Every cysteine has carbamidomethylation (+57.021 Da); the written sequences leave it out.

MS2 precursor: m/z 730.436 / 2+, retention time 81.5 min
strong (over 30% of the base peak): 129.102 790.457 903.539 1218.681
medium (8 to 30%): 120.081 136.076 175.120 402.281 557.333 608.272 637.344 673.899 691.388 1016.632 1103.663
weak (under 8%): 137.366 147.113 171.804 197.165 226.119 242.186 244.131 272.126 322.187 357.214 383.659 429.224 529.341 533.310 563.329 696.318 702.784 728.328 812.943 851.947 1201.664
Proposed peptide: LKDSLLVQQLFR
Conf.: very strong
Modifications: none | Molecular formula: C67H114N18O18 | Calculated monoisotopic mass: 1458.8558 Da | Bonds covered: 10 of 11 | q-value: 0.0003 | Neutral mass: 1458.857 Da | Residues whose order the peaks leave open: Q9-L10
Peaks accounted for: 120.081 is imm F, 175.120 is y1, 242.186 is b2, 244.131 is KD internal, 322.187 is y2, 357.214 is b3, 557.333 is b5, 563.329 is y4, 673.899 is y11++, 691.388 is y5, 790.457 is y6, 903.539 is y7, 1016.632 is y8, 1103.663 is y9, 1201.664 is y10-NH3, 1218.681 is y10

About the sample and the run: Proteins were proteolysed with trypsin. Spectra were acquired on Q Exactive HF.